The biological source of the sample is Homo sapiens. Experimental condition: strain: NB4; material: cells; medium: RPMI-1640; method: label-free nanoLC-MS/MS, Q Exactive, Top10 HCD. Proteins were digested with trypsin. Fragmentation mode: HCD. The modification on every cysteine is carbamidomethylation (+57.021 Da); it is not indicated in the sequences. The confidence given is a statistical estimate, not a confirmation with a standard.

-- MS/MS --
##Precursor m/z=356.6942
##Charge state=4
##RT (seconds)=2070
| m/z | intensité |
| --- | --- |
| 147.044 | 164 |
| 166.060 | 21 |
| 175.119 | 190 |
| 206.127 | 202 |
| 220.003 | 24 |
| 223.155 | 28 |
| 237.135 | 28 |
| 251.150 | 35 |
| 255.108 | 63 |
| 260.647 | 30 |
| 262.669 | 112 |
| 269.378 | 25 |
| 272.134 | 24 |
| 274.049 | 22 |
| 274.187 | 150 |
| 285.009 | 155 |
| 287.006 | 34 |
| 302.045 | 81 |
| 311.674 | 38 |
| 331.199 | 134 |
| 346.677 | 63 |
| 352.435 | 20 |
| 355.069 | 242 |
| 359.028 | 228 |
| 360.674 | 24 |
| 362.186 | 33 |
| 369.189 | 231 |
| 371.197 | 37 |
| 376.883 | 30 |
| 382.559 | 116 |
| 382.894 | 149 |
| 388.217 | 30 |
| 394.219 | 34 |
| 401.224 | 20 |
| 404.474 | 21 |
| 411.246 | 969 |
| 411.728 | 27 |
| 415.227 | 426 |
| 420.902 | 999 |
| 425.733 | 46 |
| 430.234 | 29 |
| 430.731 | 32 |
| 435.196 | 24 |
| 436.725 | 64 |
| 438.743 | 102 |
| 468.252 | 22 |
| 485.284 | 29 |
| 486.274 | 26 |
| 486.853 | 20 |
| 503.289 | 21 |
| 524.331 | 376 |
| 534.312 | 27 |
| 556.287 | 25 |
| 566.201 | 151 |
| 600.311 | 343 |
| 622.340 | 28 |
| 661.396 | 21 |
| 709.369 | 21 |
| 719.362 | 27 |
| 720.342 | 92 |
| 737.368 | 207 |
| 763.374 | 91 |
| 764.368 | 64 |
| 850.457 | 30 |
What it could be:
  YDRITNHIHVR (very strong)
Modifications: none
Elemental formula: C62H98N22O17
Calculated mass: 1422.7480 Da
Protein match: DNA replication licensing factor MCM2 (MCM2, P49736)
Location: 274-284
Protein's organism: Homo sapiens
Neutral mass: 1422.748 Da
Ion assignments: 175.119 y1 | 206.127 y3++ | 223.155 int(HI-CO) | 237.135 int(HV) | 251.150 int(HI) | 262.669 y4++ | 272.134 int(DR) | 274.187 y2 | 331.199 y5++ | 352.435 prec-NH3++++ | 382.559 y9+++ | 382.894 y9+++ isotope | 388.217 y6++ | 394.219 y3-NH3 | 411.246 y3 | 420.902 y10+++ | 430.234 y7-NH3++ | 435.196 b3 | 438.743 y7++ | 485.284 int(RITN) | 524.331 y4 | 622.340 y10-NH3++ | 763.374 b6